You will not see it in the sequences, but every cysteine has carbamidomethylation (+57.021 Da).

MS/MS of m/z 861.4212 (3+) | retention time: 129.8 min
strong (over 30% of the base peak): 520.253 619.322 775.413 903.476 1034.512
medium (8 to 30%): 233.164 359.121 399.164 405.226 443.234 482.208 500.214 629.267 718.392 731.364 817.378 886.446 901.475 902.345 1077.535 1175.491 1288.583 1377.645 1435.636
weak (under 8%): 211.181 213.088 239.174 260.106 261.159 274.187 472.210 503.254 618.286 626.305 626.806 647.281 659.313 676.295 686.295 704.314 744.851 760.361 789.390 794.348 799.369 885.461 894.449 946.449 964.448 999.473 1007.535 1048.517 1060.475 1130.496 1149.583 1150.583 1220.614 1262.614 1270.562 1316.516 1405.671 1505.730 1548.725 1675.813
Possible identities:
1) FIPDWTFGIQDDLMQGVVDMVR: very strong
Modified residues: none | Molecular formula: C117H176N28O34S2 | Theoretical neutral mass: 2581.2345 Da | Matched intensity: 67% | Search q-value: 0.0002 | Stretches of unproven order: F1-I2, P3-W5, V21-R22
Fragment matches: 274.187 -> y2, 405.226 -> y3, 520.253 -> y4, 619.322 -> y5, 718.392 -> y6, 775.413 -> y7, 903.476 -> y8, 1034.512 -> y9, 1262.614 -> y11, 1377.645 -> y12, 1505.730 -> y13, 1675.813 -> y15, 261.159 -> b2, 659.313 -> b5, 760.361 -> b6, 964.448 -> b8, 1077.535 -> b9, 1435.636 -> b12, 1548.725 -> b13, 885.461 -> y8-H2O, 886.446 -> y8-NH3, 443.234 -> y8-H2O²⁺, 744.851 -> y13-NH3²⁺, 946.449 -> b8-H2O, 233.164 -> a2, 213.088 -> PD internal, 260.106 -> MQ internal, 359.121 -> QDD internal, 399.164 -> PDW internal, 500.214 -> PDWT internal, 647.281 -> PDWTF internal

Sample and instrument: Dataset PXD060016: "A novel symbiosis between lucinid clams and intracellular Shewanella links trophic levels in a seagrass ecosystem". Metaproteomic study of gill tissue from the lucinid clam Loripes orbiculatus collected in intertidal seagrass meadows at two sites, characterising the sulfur-oxidizing symbiont and a novel intracellular Shewanella symbiont. Twenty specimens (10 per site) were analysed. The digest was prepared with trypsin. Data were collected with HCD fragmentation on Q Exactive HF.